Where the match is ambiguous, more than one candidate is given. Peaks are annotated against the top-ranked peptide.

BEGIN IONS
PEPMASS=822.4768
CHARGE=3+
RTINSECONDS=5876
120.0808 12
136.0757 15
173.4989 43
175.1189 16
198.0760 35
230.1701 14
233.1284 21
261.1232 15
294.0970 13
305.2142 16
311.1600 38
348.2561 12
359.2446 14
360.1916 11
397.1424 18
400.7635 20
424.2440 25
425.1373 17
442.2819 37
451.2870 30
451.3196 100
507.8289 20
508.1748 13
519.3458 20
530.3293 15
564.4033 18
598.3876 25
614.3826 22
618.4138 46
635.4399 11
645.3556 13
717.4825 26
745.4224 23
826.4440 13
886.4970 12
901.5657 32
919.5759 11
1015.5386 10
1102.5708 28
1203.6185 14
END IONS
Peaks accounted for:
y1+ 451.3196
y2+ 614.3826
y3+ 745.4224
b2+ 519.3458
b3+ 618.4138
b4+ 717.4825
b6+ 919.5759
b6-H2O+ 901.5657
int. PYV 360.1916
Y immonium 136.0757
intact tag 305.2142
Putative IDs: {"(+304.21)-TIVVTTILESPYVMYK(+304.21)": "90%"}
Matched intensity: 36%
Backbone bonds with an ion: 7 of 15
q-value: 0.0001
Protein match: Glutamate receptor 3 (Gria3, P19492)
Location: 418-433
Organism: Rattus norvegicus
Observed mass: 2464.409 Da
Stretches of unproven order: T1-I2, I7-V13

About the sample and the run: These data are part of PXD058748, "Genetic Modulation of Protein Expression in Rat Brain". Organism: Rattus norvegicus. Sample conditions: material: whole brain. Proteins were subjected to digestion with trypsin. The measurements used Orbitrap Fusion as the mass spectrometer and HCD for fragmentation.